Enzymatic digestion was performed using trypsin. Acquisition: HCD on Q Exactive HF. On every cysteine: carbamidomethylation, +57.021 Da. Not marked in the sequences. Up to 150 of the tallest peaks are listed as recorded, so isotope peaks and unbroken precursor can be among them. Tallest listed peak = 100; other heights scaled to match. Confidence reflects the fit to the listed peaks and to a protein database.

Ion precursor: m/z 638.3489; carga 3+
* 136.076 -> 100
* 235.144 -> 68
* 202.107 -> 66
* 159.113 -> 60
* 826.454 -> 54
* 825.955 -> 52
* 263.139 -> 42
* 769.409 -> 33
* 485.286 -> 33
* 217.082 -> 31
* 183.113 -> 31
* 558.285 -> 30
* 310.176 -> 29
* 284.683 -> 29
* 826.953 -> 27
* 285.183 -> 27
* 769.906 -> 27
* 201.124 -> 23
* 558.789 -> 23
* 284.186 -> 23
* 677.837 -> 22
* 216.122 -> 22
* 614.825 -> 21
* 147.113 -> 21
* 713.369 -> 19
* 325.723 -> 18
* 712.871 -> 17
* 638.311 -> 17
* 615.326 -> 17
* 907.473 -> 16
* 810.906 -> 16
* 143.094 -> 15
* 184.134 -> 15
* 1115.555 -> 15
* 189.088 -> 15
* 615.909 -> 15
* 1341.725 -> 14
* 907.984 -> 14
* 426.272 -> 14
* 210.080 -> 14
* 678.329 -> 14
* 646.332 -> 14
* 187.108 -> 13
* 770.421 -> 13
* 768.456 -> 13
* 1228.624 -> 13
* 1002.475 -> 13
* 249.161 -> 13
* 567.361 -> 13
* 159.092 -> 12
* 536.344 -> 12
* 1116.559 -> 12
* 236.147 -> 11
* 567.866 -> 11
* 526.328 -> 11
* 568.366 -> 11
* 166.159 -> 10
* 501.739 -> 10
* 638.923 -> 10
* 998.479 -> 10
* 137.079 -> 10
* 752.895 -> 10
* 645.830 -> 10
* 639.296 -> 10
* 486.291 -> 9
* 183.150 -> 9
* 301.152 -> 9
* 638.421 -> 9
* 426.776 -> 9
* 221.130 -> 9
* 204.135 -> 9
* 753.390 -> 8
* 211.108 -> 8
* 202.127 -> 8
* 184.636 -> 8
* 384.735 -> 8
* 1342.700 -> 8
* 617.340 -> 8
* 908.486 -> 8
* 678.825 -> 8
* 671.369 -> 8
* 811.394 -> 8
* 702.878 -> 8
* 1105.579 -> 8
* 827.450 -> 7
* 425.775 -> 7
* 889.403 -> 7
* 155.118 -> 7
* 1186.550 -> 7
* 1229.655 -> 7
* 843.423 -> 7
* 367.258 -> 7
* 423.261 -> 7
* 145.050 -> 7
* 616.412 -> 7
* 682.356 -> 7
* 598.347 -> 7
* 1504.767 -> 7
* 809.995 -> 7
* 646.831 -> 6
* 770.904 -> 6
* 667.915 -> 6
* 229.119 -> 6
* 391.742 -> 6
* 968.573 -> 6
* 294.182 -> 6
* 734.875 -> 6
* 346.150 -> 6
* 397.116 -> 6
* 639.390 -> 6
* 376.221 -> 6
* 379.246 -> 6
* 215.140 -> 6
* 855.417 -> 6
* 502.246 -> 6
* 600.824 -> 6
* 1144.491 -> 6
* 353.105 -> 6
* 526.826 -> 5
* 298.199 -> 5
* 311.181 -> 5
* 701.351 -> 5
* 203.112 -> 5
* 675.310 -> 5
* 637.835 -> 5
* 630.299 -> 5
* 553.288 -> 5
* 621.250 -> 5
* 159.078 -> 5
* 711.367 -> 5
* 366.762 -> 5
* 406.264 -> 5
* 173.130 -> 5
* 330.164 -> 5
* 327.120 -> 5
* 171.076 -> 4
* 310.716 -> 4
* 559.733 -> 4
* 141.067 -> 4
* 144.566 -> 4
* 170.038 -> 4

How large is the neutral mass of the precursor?
Using (m/z − 1.00728) × 3, the mass is 1912.025 Da.

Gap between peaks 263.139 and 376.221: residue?
The two peaks differ by 113.082; this matches leucine or isoleucine (L/I), residue mass 113.084.

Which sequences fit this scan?
VYLLYRPGHYDILYK - 99%

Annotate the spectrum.
Y immonium (136.076), Y immonium iso1 (137.079), y1 (147.113), a2 (235.144), a2 iso1 (236.147), b2 (263.139), y2 (310.176), int. RPG (311.181), b3 (376.221), y3 (423.261), y4 (536.344), y9^2 (553.288), y11^2 (712.871), y11^2 iso1 (713.369), y12^2 (769.409), y12^2 iso1 (769.906), y13^2 (825.955), y13^2 iso1 (826.454), y13^2 iso2 (826.953), y13^2 iso3 (827.450), y9 (1105.579)

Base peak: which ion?
m/z 136.076 is labelled Y immonium, which refers to the immonium ion of tyrosine.

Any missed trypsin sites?
There are none.

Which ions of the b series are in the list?
b2 and b3.